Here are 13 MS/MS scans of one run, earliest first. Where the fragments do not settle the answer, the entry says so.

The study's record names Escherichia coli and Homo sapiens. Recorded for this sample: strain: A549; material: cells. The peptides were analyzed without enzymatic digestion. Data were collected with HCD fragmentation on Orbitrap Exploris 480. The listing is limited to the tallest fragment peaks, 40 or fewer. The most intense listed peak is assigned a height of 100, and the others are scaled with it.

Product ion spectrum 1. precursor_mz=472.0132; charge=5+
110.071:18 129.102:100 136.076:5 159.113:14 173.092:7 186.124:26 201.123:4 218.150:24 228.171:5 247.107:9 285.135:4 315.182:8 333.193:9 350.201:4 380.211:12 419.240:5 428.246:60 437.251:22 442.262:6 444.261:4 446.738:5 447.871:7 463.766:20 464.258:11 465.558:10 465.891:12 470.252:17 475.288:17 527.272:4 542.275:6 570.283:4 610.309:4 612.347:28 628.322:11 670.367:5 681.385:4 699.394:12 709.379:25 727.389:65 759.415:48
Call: unidentified

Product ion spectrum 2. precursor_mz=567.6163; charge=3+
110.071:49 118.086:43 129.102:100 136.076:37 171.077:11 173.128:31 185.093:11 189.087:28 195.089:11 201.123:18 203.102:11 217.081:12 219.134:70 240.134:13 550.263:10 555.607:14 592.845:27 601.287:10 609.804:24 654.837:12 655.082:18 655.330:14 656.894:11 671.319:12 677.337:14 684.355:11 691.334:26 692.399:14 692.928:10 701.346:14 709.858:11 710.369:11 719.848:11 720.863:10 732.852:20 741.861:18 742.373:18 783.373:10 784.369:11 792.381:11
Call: KEMKKNPM(+15.99)TNYTTV (50%); alternatively KEM(+15.99)KKNPMTNYTTV (40%)
The peaks do not settle the modification site.
Peak identities (best match):
110.071 49 none
118.086 43 y1
129.102 100 none
136.076 37 Imm-Y
171.077 11 none
173.128 31 none
185.093 11 none
189.087 28 none
195.089 11 none
201.123 18 y2-H2O
203.102 11 none
217.081 12 none
219.134 70 y2
240.134 13 b2-H2O
550.263 10 none
555.607 14 none
592.845 27 none
601.287 10 b10-NH3^2
609.804 24 b10^2
654.837 12 none
655.082 18 none
655.330 14 none
656.894 11 none
671.319 12 none
677.337 14 none
684.355 11 none
691.334 26 b11^2
692.399 14 none
692.928 10 none
701.346 14 none
709.858 11 none
710.369 11 none
719.848 11 none
720.863 10 none
732.852 20 b12-H2O^2
741.861 18 b12^2
742.373 18 none
783.373 10 b13-H2O^2
784.369 11 none
792.381 11 b13^2

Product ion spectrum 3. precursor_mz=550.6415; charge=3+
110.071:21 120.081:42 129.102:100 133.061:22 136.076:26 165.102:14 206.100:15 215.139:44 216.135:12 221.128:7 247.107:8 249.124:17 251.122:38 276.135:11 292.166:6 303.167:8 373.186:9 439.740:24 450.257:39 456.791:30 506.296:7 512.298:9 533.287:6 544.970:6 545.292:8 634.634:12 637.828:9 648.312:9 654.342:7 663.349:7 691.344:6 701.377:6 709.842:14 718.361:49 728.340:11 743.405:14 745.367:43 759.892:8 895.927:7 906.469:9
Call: DSKKLESKLDYKPV (75%)
Peak identities:
110.071 21 none
120.081 42 none
129.102 100 none
133.061 22 none
136.076 26 Imm-Y
165.102 14 none
206.100 15 none
215.139 44 y2
216.135 12 none
221.128 7 b4-H2O^2
247.107 8 none
249.124 17 none
251.122 38 none
276.135 11 none
292.166 6 none
303.167 8 a3
373.186 9 none
439.740 24 none
450.257 39 none
456.791 30 none
506.296 7 y4
512.298 9 y13^3
533.287 6 none
544.970 6 parent-NH3^3
545.292 8 none
634.634 12 none
637.828 9 none
648.312 9 none
654.342 7 b11^2
663.349 7 none
691.344 6 none
701.377 6 b6
709.842 14 none
718.361 49 none
728.340 11 none
743.405 14 none
745.367 43 none
759.892 8 none
895.927 7 none
906.469 9 none

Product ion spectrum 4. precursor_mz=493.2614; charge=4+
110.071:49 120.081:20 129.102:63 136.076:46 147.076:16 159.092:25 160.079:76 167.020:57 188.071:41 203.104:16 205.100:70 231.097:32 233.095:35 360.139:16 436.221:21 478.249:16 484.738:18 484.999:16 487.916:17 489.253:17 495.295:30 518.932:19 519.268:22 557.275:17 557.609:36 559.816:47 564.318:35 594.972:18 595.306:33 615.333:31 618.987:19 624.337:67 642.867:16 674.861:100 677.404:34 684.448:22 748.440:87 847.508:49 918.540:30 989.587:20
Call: KKQTDFEHRIPKEQW (60%)
Peak identities:
110.071 49 Imm-H
120.081 20 Imm-F
129.102 63 b2^2
136.076 46 none
147.076 16 none
159.092 25 Imm-W
160.079 76 none
167.020 57 none
188.071 41 none
203.104 16 none
205.100 70 y1
231.097 32 none
233.095 35 none
360.139 16 none
436.221 21 none
478.249 16 none
484.738 18 none
484.999 16 none
487.916 17 none
489.253 17 none
495.295 30 none
518.932 19 none
519.268 22 none
557.275 17 none
557.609 36 none
559.816 47 none
564.318 35 none
594.972 18 none
595.306 33 none
615.333 31 none
618.987 19 none
624.337 67 none
642.867 16 none
674.861 100 none
677.404 34 none
684.448 22 none
748.440 87 none
847.508 49 none
918.540 30 none
989.587 20 none

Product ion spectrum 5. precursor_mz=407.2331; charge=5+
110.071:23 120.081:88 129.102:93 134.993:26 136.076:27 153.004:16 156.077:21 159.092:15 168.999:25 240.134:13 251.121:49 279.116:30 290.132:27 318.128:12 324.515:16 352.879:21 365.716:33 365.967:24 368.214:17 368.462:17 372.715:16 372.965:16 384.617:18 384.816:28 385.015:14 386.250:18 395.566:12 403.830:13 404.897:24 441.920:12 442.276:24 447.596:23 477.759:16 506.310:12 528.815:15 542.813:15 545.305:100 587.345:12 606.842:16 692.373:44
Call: RQRLRCASIQKFGERAL (90%)
PTMs: none
Precursor mass error: +0.9 ppm
Protein: Albumin (ALB, P02769)
Position in protein: 218-234
Peak identities:
110.071 23 none
120.081 88 Imm-F
129.102 93 none
134.993 26 none
136.076 27 none
153.004 16 none
156.077 21 none
159.092 15 none
168.999 25 none
240.134 13 none
251.121 49 none
279.116 30 none
290.132 27 none
318.128 12 none
324.515 16 b8^3
352.879 21 none
365.716 33 none
365.967 24 none
368.214 17 none
368.462 17 none
372.715 16 none
372.965 16 none
384.617 18 none
384.816 28 none
385.015 14 none
386.250 18 none
395.566 12 none
403.830 13 parent-NH3^5
404.897 24 b10^3
441.920 12 none
442.276 24 none
447.596 23 b11^3
477.759 16 b8-NH3^2
506.310 12 none
528.815 15 none
542.813 15 b9^2
545.305 100 y5
587.345 12 none
606.842 16 b10^2
692.373 44 y6

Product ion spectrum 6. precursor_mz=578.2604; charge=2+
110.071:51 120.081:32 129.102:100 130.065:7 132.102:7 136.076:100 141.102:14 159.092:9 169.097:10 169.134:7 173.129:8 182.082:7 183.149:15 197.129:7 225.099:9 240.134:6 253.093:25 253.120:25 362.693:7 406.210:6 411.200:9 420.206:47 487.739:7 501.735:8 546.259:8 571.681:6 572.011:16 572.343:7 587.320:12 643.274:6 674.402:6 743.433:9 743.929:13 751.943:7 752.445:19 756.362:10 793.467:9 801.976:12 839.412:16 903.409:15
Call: DHKFDLM(+15.99)YA (60%)
Peak identities:
110.071 51 Imm-H
120.081 32 Imm-F
129.102 100 none
130.065 7 none
132.102 7 none
136.076 100 Imm-Y
141.102 14 none
159.092 9 none
169.097 10 none
169.134 7 none
173.129 8 none
182.082 7 none
183.149 15 none
197.129 7 none
225.099 9 a2
240.134 6 none
253.093 25 b2
253.120 25 y2
362.693 7 none
406.210 6 none
411.200 9 none
420.206 47 none
487.739 7 none
501.735 8 none
546.259 8 parent-CH4SO^2
571.681 6 none
572.011 16 none
572.343 7 none
587.320 12 none
643.274 6 b5
674.402 6 none
743.433 9 none
743.929 13 none
751.943 7 none
752.445 19 none
756.362 10 b6
793.467 9 none
801.976 12 none
839.412 16 none
903.409 15 b7

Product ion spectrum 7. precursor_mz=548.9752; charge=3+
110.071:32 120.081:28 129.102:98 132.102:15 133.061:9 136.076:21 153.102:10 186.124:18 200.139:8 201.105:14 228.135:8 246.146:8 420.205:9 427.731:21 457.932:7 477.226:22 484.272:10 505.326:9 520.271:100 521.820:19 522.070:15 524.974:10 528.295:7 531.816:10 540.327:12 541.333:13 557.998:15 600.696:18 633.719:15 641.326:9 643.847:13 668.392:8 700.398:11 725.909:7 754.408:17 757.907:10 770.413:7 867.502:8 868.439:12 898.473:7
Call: RKNELEQKM(+15.99)LLNL (90%)
PTMs: oxidation on M9
Precursor mass error: +0.5 ppm
Protein: 26S proteasome non-ATPase regulatory subunit 14 (PSMD14, O00487)
Position in protein: 208-220
Peak identities:
110.071 32 none
120.081 28 none
129.102 98 none
132.102 15 y1
133.061 9 none
136.076 21 none
153.102 10 none
186.124 18 none
200.139 8 none
201.105 14 none
228.135 8 y2-H2O
246.146 8 y2
420.205 9 none
427.731 21 none
457.932 7 none
477.226 22 none
484.272 10 none
505.326 9 none
520.271 100 none
521.820 19 none
522.070 15 none
524.974 10 none
528.295 7 b4
531.816 10 none
540.327 12 none
541.333 13 none
557.998 15 none
600.696 18 none
633.719 15 none
641.326 9 none
643.847 13 b10^2
668.392 8 none
700.398 11 b11^2
725.909 7 none
754.408 17 none
757.907 10 none
770.413 7 b6
867.502 8 none
868.439 12 none
898.473 7 b7

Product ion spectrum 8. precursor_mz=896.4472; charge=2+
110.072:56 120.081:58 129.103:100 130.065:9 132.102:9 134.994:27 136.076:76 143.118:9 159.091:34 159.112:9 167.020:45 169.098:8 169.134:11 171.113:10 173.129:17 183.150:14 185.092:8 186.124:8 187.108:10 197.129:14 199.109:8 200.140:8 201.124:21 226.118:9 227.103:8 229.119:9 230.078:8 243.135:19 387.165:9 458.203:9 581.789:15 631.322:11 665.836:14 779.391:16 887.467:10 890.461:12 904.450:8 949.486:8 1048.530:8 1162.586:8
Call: none found

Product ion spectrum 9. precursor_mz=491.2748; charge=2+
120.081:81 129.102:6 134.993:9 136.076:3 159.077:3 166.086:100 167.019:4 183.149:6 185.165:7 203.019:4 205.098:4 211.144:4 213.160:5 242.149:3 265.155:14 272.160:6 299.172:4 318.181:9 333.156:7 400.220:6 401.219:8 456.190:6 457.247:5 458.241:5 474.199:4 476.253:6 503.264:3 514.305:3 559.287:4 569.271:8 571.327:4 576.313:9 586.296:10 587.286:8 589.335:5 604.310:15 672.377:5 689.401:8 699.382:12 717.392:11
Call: TGLQGFLVF (98%)
PTMs: none
Precursor mass error: +2.0 ppm
Peak identities:
120.081 81 Imm-F
129.102 6 none
134.993 9 none
136.076 3 none
159.077 3 b2
166.086 100 y1
167.019 4 none
183.149 6 none
185.165 7 LV-CO internal
203.019 4 none
205.098 4 GF internal
211.144 4 none
213.160 5 LV internal
242.149 3 LQ internal
265.155 14 y2
272.160 6 b3
299.172 4 GLQ internal
318.181 9 GFL internal
333.156 7 QGF internal
400.220 6 b4
401.219 8 none
456.190 6 none
457.247 5 none
458.241 5 none
474.199 4 none
476.253 6 none
503.264 3 none
514.305 3 none
559.287 4 none
569.271 8 none
571.327 4 none
576.313 9 a6
586.296 10 b6-H2O
587.286 8 b6-NH3
589.335 5 none
604.310 15 b6
672.377 5 none
689.401 8 a7
699.382 12 b7-H2O
717.392 11 b7

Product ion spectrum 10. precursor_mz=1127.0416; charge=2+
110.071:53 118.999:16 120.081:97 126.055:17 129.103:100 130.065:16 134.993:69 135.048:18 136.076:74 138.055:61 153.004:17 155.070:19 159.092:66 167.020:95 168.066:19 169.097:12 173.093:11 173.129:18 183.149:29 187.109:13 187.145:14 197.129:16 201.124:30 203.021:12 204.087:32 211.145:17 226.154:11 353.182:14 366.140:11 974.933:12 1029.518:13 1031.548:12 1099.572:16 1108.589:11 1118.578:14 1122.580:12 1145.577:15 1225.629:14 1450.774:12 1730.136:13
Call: unidentified

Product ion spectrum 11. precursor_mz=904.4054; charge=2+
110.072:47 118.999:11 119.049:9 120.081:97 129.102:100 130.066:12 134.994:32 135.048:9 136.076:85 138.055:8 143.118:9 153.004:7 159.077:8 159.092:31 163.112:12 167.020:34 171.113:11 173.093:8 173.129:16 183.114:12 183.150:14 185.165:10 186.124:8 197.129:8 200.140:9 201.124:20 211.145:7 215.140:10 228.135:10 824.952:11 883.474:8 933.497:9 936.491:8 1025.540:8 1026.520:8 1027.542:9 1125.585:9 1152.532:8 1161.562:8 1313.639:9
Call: none found

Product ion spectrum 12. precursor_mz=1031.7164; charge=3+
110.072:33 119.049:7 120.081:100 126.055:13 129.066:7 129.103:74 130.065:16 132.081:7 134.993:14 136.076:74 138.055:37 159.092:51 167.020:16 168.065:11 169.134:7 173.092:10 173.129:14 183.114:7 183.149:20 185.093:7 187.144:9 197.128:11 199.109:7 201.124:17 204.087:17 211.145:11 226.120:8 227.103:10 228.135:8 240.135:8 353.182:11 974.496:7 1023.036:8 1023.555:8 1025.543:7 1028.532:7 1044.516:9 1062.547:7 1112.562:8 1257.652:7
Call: none found

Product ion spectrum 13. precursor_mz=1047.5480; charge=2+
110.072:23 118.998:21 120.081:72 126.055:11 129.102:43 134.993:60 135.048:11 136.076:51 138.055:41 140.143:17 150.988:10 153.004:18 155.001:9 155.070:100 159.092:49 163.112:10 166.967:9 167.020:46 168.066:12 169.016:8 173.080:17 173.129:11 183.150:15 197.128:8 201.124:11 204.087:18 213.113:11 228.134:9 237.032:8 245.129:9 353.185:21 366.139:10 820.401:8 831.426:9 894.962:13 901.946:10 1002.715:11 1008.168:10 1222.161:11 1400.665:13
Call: not identified